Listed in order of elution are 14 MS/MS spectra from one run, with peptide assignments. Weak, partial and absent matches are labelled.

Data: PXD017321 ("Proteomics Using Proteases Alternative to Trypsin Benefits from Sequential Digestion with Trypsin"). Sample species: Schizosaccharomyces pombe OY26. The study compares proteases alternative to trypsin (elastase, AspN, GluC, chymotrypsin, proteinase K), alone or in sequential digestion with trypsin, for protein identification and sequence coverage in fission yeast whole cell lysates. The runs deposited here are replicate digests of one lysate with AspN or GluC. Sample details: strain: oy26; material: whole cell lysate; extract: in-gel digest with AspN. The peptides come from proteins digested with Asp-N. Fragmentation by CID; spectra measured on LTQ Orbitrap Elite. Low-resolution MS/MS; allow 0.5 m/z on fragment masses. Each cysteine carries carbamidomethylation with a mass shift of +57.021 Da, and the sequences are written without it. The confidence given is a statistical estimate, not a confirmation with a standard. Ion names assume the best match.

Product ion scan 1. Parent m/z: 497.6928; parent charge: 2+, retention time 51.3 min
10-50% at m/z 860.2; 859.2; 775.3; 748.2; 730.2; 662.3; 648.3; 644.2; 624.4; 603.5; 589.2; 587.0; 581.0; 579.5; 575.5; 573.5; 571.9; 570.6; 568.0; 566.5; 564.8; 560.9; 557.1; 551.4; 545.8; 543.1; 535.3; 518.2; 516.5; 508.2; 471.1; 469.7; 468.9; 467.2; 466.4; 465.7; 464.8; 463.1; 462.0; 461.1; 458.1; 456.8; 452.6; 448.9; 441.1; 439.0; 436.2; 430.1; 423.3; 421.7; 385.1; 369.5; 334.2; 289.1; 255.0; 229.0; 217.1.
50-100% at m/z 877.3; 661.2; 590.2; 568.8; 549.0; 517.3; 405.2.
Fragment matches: y3 +SEV 334.2 | y4 +A 405.2 | y6 +NE 648.3 | b4 461.1 | b5 +E 590.2 | b6 +A 661.2 | b7 +S 748.2 | b8 +E 877.3 | b6-NH3 644.2 | b8-H2O 859.2 | b8-NH3 860.2 | b6 isotope 662.3
Matches:
1. DACNEASEV, probability 99%
Matched intensity: 28%; Taxon: Schizosaccharomyces pombe; Measured neutral mass: 993.371 Da; Order not shown by the fragments: D1-C3

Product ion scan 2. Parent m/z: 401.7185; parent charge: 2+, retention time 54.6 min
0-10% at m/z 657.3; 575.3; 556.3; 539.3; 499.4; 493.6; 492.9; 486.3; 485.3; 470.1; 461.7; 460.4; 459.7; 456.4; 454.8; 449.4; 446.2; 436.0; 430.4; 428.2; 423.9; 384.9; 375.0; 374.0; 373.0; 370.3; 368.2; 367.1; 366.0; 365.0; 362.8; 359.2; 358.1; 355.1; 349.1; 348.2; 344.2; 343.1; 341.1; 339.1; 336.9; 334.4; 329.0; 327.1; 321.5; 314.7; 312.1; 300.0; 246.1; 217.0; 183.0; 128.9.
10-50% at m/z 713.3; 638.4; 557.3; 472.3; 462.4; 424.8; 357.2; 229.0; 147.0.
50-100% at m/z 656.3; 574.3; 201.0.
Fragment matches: y2 +GA 147.0 | y3 +V 246.1 | y5 +EA 446.2 | y6 +K 574.3 | b2 +DL 229.0 | b3 +K 357.2 | b5 +EA 557.3 | b6 +V 656.3 | b7 +G 713.3 | y5-H2O 428.2 | y6-H2O 556.3 | b3-H2O 339.1 | b5-H2O 539.3 | b6-H2O 638.4 | a2 201.0 | b3 isotope 358.1 | y6 isotope 575.3 | b6 isotope 657.3
Matches:
1. DLKEAVGA, probability 95%
Matched intensity: 68%; Taxon: Schizosaccharomyces pombe; Measured neutral mass: 801.422 Da; Order not shown by the fragments: D1-L2, E4-A5

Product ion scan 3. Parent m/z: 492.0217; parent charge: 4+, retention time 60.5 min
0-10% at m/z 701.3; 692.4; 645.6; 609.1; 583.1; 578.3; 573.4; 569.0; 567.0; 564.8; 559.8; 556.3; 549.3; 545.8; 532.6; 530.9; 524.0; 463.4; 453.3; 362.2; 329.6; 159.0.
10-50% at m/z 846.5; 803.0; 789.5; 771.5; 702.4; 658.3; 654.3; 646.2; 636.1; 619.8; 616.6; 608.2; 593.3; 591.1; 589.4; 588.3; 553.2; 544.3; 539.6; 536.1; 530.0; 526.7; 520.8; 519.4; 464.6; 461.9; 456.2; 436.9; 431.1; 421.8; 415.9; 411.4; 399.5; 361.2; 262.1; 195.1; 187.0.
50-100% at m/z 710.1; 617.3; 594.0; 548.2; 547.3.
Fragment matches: y2 +SR 262.1 | y3 +V 361.2 | y4 +W 547.3 | y9^2+ 583.1 | y14^2+ 846.5 | y14^3+ 564.8 | y15^3+ +S 594.0 | y16^3+ +A 617.3 | b2 +DA 187.0 | b12^2+ 646.2 | b13^2+ +Q 710.1 | y5-NH3 658.3 | y6-NH3 771.5 | y13^2+ or b14^2+ 803.0 | y3 isotope 362.2
Matches:
1. DASSSKKPKTFIQWVSR, probability 99%
Matched intensity: 36%; Taxon: Schizosaccharomyces pombe; Measured neutral mass: 1964.058 Da; Order not shown by the fragments: S4-P8, K9-I12, S16-R17

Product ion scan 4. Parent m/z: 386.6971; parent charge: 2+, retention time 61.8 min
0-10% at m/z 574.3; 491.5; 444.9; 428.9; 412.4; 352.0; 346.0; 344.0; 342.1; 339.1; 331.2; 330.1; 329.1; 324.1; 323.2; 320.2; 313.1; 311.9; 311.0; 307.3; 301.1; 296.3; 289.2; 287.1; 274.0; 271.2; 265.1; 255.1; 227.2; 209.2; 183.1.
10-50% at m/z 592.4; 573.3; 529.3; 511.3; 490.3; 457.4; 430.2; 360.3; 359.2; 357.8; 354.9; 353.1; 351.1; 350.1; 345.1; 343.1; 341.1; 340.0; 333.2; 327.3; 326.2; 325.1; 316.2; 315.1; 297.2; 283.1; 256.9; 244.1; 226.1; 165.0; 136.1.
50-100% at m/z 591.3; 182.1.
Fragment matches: none made
Matches: unknown
Measured neutral mass: 771.380 Da

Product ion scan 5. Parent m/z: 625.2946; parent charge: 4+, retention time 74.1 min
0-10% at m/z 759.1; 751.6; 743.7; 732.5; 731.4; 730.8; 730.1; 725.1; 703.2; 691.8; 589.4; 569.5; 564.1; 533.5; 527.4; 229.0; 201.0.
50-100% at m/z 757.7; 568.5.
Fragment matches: none made
Matches: unidentified
Measured neutral mass: 2497.149 Da

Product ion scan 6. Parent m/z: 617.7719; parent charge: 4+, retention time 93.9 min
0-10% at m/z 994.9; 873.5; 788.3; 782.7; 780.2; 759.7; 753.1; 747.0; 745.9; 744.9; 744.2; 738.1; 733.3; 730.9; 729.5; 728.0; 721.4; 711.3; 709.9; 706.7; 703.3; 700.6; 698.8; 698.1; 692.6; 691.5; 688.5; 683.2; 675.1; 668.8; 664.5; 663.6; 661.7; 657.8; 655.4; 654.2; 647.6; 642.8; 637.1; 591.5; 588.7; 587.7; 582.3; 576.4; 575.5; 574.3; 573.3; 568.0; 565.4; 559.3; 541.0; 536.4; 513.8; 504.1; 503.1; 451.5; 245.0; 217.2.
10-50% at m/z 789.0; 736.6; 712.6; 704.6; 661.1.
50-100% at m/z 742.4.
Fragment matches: y5 559.3 | y15^3+ 661.1 | y17^3+ +NE 742.4 | b2 +DE 245.0 | a2 217.2
Matches:
1. DENEEQWWRDYVKMNHAFA, probability 65%
Measured neutral mass: 2467.058 Da

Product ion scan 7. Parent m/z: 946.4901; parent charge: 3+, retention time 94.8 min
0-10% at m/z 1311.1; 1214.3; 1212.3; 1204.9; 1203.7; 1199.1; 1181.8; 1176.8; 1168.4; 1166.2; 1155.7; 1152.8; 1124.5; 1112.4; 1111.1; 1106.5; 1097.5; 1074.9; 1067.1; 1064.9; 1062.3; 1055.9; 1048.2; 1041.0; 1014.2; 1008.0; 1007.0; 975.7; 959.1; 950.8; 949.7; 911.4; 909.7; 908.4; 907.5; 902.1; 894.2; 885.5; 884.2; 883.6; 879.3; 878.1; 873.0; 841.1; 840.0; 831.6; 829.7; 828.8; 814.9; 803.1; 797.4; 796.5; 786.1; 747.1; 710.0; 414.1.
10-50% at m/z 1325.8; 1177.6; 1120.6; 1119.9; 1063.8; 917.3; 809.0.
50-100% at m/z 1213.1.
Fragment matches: y4 414.1 | b17^2+ 1007.0 | b18^2+ +L 1063.8 | b19^2+ +I 1119.9 | b20^2+ +N 1177.6 | b21^2+ +A 1213.1 | b21^3+ 809.0 | b24^3+ +PQV 917.3
Matches:
1. DDNPEHSHLQTRLLEINLINAPQVA, probability 90%
Matched intensity: 49%; Taxon: Schizosaccharomyces pombe; Measured neutral mass: 2836.448 Da; Order not shown by the fragments: D1-N17, P22-V24

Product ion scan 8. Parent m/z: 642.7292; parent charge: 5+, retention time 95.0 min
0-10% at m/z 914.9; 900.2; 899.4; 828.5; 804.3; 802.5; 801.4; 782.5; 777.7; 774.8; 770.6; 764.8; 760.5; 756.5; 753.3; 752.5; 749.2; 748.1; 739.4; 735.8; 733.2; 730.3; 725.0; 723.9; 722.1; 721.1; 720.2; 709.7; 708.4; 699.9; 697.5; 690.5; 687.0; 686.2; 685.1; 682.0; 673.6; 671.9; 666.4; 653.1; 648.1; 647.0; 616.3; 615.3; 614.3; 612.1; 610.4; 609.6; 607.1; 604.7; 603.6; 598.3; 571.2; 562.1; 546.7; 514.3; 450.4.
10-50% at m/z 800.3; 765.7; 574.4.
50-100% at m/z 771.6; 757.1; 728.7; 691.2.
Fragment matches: y17^3+ 728.7 | y18^3+ +Q 771.6 | b8 800.3 | b9 +V 899.4 | b8 isotope 801.4 | b9 isotope 900.2
Matches:
1. DAGAREEAVQLIQNELEKQFKEREEHL, probability 90%
Matched intensity: 27%; Taxon: Schizosaccharomyces pombe; Measured neutral mass: 3208.610 Da; Order not shown by the fragments: D1-A8, L11-L27

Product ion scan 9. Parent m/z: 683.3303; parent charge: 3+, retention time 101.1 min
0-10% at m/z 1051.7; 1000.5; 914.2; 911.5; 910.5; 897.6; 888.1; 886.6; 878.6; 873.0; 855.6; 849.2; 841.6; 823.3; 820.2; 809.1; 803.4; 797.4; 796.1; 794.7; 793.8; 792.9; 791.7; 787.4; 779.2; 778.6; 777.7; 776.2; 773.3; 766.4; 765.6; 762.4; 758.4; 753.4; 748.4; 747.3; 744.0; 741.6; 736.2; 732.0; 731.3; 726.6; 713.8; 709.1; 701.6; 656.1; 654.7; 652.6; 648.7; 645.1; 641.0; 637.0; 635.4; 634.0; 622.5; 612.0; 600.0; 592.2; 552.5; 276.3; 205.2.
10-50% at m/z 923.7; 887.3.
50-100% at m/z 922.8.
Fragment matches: y1 +W 205.2 | y2 +A 276.3 | b14^2+ 793.8 | b15^2+ +W 887.3 | b16^2+ +A 922.8
Matches:
1. DINKPEDKAFIEDAWAW, probability 90%
Matched intensity: 53%; Taxon: Schizosaccharomyces pombe; Measured neutral mass: 2046.969 Da; Order not shown by the fragments: D1-A14

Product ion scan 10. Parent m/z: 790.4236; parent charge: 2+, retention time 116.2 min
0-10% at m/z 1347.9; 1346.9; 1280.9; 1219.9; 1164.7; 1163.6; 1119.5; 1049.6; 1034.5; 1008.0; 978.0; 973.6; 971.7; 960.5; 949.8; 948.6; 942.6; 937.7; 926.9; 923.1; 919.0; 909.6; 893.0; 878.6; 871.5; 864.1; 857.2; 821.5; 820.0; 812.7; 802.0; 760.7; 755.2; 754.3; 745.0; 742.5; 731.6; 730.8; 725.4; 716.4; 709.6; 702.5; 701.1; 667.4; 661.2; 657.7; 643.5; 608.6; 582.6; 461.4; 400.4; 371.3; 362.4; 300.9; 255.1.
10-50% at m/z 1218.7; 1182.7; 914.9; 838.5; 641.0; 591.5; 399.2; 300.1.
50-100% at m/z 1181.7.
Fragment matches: y3 +KTN 362.4 | y4 +V 461.4 | y6 +TF 709.6 | y7 +E 838.5 | y8 +V 937.7 | y10 +PF 1181.7 | y11 +V 1280.9 | y11^2+ 641.0 | b3 +DAL 300.1 | b4 +V 399.2 | b6 +PF 643.5 | b7 +V 742.5 | b8 +E 871.5 | b11 +TFV 1218.7 | b12 +K 1346.9 | y7-NH3 821.5 | y10-H2O 1163.6 | y10-NH3 1164.7 | a4 371.3 | y10^2+ or y5-NH3 591.5 | b4 isotope 400.4 | y10 isotope 1182.7 | b12 isotope 1347.9
Matches:
1. DALVPFVETFVKTN, probability 99%
Matched intensity: 65%; Taxon: Schizosaccharomyces pombe; Measured neutral mass: 1578.833 Da; Order not shown by the fragments: D1-L3, P5-F6, T9-F10, T13-N14

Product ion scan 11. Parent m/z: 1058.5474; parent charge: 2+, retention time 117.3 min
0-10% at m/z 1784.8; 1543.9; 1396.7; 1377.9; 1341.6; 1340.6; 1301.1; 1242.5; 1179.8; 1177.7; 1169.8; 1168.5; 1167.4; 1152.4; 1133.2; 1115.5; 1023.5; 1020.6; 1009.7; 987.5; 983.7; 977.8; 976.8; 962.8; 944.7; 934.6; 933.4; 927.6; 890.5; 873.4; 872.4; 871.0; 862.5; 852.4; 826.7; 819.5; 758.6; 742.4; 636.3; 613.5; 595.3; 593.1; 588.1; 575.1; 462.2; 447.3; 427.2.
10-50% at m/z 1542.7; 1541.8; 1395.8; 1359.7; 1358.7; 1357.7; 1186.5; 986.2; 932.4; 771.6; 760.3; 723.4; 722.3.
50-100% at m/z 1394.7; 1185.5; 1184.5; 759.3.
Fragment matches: y6 759.3 | y7 +L 872.4 | y10 +PTN 1184.5 | y12 +PI 1394.7 | y13 +F 1541.8 | y13^2+ 771.6 | y15^2+ +AQ 871.0 | y16^2+ +L 927.6 | b4 447.3 | b6 +QF 722.3 | b8 +PI 932.4 | b12 1357.7 | b12-NH3 1340.6 | b6 isotope 723.4 | y6 isotope 760.3 | y7 isotope 873.4 | b8 isotope 933.4 | y10 isotope 1185.5 | b12 isotope 1358.7 | y12 isotope 1395.8 | y13 isotope 1542.7
Matches:
1. DFLAQFPIPTNLPSNKWQ, probability 99%
Matched intensity: 67%; Taxon: Schizosaccharomyces pombe; Measured neutral mass: 2115.080 Da; Order not shown by the fragments: D1-F2, P7-I8, P9-N11, P13-Q18

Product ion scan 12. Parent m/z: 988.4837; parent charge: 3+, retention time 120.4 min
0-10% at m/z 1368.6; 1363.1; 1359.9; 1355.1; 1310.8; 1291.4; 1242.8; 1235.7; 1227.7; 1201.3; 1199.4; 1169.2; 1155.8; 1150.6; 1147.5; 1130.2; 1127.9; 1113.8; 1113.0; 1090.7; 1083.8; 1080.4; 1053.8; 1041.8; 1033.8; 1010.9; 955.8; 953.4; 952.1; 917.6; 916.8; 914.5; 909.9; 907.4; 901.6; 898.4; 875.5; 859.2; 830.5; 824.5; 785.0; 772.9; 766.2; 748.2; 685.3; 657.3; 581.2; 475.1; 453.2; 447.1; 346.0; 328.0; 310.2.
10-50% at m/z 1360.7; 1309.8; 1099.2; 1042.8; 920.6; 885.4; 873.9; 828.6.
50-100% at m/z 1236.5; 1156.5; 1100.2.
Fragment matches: y4 453.2 | y5 +K 581.2 | y10 1150.6 | y12 +FA 1368.6 | y14^2+ +SI 785.0 | y15^2+ +S 828.6 | y16^2+ +L 885.4 | y17^2+ +A 920.6 | y20^2+ +DNE 1099.2 | y21^2+ +I 1156.5 | y22^2+ +C 1236.5 | y23^2+ +F 1309.8 | y23^3+ 873.9 | b3 +DET 346.0 | b6 +FCI 766.2 | b4-H2O 475.1
Matches:
1. DETFCIDNEALSSIFANTLKIKSPSY, probability 99%
Matched intensity: 51%; Taxon: Schizosaccharomyces pombe; Measured neutral mass: 2962.429 Da; Order not shown by the fragments: D1-T3, D7-E9, S13-I14, F15-A16, N17-I21, S23-Y26

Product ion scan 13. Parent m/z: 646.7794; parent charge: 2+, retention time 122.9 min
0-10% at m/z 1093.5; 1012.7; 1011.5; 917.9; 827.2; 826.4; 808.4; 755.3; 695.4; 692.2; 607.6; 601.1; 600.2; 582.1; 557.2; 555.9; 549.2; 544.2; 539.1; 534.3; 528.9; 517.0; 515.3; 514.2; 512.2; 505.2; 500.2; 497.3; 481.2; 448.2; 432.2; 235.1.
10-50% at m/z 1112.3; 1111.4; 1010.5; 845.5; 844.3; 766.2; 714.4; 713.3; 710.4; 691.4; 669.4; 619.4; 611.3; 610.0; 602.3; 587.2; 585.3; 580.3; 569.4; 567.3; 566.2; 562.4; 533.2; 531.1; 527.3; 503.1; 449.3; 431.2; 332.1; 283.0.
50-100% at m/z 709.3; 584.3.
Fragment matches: none made
Matches: no reliable match
Measured neutral mass: 1291.544 Da

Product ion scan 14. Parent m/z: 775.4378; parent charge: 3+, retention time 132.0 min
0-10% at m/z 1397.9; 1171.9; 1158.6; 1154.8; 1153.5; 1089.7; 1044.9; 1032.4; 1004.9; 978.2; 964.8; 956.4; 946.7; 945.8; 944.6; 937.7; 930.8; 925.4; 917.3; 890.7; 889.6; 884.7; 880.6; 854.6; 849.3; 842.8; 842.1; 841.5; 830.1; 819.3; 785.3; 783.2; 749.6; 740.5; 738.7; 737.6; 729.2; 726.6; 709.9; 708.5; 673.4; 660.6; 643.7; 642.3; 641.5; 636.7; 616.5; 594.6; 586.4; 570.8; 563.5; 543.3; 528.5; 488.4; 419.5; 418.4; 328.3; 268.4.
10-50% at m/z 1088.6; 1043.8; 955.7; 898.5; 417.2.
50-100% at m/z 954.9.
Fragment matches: y4 417.2 | y12^2+ 641.5 | b3 +DLV 328.3 | b9 944.6 | b10 +V 1043.8 | b11 +K 1171.9 | b18^2+ 954.9 | b21^2+ +PGI 1088.6 | y4 isotope 418.4 | b10 isotope 1044.9
Matches:
1. DLVAIMSTLVKPNGEILIPGIM, probability 90%
Matched intensity: 51%; Taxon: Schizosaccharomyces pombe; Measured neutral mass: 2323.292 Da; Order not shown by the fragments: D1-V3, A4-L9, P12-I18, P19-I21